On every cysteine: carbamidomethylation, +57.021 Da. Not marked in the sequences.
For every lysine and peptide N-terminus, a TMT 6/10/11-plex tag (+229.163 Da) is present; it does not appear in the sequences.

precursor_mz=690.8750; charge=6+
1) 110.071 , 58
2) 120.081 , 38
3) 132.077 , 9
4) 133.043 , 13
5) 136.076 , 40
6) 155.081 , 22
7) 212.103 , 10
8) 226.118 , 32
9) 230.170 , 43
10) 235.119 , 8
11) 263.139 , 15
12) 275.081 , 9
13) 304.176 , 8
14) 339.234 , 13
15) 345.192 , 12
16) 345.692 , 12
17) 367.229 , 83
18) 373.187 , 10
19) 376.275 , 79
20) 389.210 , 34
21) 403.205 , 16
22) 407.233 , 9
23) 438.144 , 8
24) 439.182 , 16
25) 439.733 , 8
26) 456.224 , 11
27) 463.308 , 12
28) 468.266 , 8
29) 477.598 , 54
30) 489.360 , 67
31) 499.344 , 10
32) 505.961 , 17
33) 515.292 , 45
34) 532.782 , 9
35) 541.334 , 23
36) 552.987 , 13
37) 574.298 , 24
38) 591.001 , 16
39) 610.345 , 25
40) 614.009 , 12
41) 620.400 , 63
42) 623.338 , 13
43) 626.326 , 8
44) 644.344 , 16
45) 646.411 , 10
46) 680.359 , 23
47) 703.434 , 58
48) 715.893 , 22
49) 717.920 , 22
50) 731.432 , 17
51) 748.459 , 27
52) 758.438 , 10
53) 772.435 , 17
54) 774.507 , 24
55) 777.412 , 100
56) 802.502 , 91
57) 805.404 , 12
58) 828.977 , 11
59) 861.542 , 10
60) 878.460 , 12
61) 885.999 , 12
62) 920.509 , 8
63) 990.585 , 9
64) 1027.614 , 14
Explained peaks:
H immonium: 110.071
F immonium: 120.081
C(cam) immonium: 133.043
Y immonium: 136.076
int. PN: 212.103
tag ion: 230.170
int. HP: 235.119
int. YV: 263.139
int. NC: 275.081
a1: 339.234
b4++: 345.692
b1: 367.229
int. IQM: 373.187
y1: 376.275
b5++: 403.205
b7+++: 407.233
int. NCY: 438.144
int. PPEN[+0.9840]: 439.182
b9+++: 477.598
y2: 489.360
b10+++: 515.292
b11+++: 552.987
int. PPHIE: 574.298
b12+++: 591.001
b7++: 610.345
y3: 620.400
b13+++: 644.344
b9++: 715.893
y10++: 717.920
y4-NH3: 731.432
y4: 748.459
b10++: 772.435
a5: 777.412
b5: 805.404
b11++: 828.977
y5: 861.542
b12++: 885.999
y6: 990.585
Candidates:
* HPPEN[+0.9840]GKPNILNCYVTQFHPPHIEIQMLK (98%)
Mods: deamidation on N5
Chemical formula: C180[13C]12H298N45[15N]3O49S2
Monoisotopic mass: 4139.2057 Da
Intensity explained: 68%
Bond coverage: 16 of 28
Protein: Beta-2-microglobulin (B2m, P01887)
Protein positions: 33-61
Organism: Mus musculus

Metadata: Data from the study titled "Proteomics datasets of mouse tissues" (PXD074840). Material from Mus musculus was analysed. The protease used was trypsin. Data were collected with HCD fragmentation on Orbitrap Exploris 240.